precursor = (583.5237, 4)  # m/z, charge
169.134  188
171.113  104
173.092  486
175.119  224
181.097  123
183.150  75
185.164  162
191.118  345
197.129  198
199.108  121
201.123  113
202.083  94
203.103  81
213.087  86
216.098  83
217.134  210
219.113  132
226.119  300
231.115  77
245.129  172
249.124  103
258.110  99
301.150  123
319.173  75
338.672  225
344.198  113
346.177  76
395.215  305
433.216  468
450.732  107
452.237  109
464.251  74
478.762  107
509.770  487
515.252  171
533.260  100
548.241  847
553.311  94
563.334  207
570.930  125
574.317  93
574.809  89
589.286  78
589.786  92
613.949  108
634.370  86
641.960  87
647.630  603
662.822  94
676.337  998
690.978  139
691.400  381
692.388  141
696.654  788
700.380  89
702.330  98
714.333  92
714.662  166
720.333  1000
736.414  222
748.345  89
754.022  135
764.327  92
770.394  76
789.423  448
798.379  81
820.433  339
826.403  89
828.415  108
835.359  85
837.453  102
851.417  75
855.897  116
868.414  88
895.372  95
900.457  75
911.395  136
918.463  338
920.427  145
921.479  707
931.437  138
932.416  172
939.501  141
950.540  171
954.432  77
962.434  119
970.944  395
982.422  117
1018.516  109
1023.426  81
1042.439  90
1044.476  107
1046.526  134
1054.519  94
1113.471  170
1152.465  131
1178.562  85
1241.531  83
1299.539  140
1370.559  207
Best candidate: ATAFTEDRDFMQEIKDNSGR
Probability correct: 99%
Modifications: none
Calculated monoisotopic mass: 2330.0597 Da
Precursor mass error: +2.6 ppm
Measured neutral mass: 2330.066 Da
Order not shown by the fragments: S18-G19
Assigned peaks: 173.092 -> b2, 175.119 -> y1, 191.118 -> int(AF-CO), 202.083 -> int(NS), 219.113 -> int(AF), 226.119 -> y6(3+), 231.115 -> int(FT-H2O), 249.124 -> int(FT), 258.110 -> int(QE), 319.173 -> y3, 338.672 -> y6(2+), 395.215 -> y7(2+), 433.216 -> y4, 450.732 -> y8-H2O(2+), 515.252 -> y9-NH3(2+), 548.241 -> y5, 570.930 -> y14(3+), 589.286 -> y10(2+), 589.786 -> y10(2+) M+1, 613.949 -> y15(3+), 647.630 -> y16(3+), 662.822 -> y11(2+), 676.337 -> y6, 696.654 -> y17(3+), 720.333 -> y12(2+), 754.022 -> y19(3+), 789.423 -> y7, 798.379 -> y13(2+), 855.897 -> y14(2+), 900.457 -> y8-H2O, 918.463 -> y8, 920.427 -> y15(2+), 962.434 -> y16-NH3(2+), 970.944 -> y16(2+), 1044.476 -> y17(2+), 1046.526 -> y9

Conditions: Sample source (organism): Maribacter sp. MAR_2009_72. Digestion of the proteins employed trypsin. Setup: Q Exactive HF, HCD.